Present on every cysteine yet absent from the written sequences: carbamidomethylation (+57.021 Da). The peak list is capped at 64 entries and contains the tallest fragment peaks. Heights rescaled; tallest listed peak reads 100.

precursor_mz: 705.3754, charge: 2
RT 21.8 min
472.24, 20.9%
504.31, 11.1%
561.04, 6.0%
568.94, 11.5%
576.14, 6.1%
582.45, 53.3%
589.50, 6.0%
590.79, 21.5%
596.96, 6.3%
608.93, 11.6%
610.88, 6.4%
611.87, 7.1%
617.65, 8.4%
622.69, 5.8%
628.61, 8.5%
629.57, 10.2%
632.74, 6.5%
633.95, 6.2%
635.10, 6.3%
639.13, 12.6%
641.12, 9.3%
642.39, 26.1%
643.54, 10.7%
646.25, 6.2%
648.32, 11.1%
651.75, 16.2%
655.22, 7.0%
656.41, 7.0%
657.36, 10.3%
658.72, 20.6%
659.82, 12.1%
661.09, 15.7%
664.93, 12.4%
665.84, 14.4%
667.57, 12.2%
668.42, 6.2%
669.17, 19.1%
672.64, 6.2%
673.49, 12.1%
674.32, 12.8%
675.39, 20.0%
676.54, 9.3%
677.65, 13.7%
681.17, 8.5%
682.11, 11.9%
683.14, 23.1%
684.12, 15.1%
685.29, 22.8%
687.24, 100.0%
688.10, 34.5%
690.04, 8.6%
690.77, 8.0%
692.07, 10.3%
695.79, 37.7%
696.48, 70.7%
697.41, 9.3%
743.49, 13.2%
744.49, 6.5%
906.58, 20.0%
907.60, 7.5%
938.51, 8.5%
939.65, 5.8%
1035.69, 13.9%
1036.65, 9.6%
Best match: FVKEYTGLPAER
P(correct): 99%
Modified residues: none
Precursor error: +0.8 ppm
Explained intensity: 30%
From protein: L-lactate dehydrogenase 2 (ldh2, P65258)
Protein positions: 131-142
Taxon: Staphylococcus aureus
Ions assigned:
m/z 472.24: y4
m/z 642.39: y6
m/z 743.49: y7
m/z 906.58: y8
m/z 582.45: y10 2+
m/z 504.31: b4
m/z 667.57: b5
m/z 938.51: b8
m/z 1035.69: y9 or b9
m/z 696.48: p-H2O 2+
m/z 643.54: y6 13C
m/z 668.42: b5 13C
m/z 744.49: y7 13C
m/z 907.60: y8 13C
m/z 939.65: b8 13C

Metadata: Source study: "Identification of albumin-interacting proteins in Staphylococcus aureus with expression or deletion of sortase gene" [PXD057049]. The biological source of the sample is Staphylococcus aureus. The sample: genotype: srtA deletion; treatment: albumin bait; extract: albumin pull-down. Proteins were proteolysed with trypsin. Tandem mass spectra were obtained on LTQ Orbitrap Elite by means of CID fragmentation. Fragment masses are of low resolution, good to about 0.5 m/z.